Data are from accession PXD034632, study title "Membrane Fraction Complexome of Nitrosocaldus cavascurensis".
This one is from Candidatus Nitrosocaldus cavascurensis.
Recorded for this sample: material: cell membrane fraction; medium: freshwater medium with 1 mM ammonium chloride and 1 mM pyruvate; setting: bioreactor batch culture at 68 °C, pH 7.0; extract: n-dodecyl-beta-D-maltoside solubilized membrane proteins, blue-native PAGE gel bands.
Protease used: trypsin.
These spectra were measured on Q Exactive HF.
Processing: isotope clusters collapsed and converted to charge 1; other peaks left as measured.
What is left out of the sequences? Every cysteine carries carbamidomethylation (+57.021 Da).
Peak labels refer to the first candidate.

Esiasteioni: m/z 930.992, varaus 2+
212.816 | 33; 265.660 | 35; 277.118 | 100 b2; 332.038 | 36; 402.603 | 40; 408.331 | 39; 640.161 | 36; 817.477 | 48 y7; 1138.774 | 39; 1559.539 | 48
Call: FEIYNTIYPYISPLK
Estimated confidence: toss-up, 60%